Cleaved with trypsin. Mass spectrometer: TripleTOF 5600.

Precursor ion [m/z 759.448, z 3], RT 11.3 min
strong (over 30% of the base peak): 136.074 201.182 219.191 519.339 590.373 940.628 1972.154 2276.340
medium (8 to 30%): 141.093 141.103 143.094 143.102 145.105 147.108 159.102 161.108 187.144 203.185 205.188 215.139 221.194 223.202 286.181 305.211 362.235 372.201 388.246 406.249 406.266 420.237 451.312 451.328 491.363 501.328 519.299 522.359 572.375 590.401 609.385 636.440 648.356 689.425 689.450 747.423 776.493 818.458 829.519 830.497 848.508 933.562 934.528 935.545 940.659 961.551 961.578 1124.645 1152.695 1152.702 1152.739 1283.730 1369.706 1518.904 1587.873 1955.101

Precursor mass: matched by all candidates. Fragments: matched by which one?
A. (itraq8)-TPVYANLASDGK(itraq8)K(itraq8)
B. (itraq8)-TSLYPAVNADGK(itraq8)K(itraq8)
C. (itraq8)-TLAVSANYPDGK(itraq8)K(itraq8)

C fits best. Count of matched b and y ions: 3 for A, 3 for B and 8 for C.

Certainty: almost certain
Labelled peaks:
- 136.074: imm(Y)
- 305.211: intact tag
- 406.249: b1
- 451.312: y1
- 501.328: b2-H2O
- 519.339: b2
- 572.375: b3-H2O
- 590.373: b3
- 689.450: b4
- 933.562: a7
- 940.628: y3
- 961.551: b7
- 1152.702: y5
- 1587.873: y9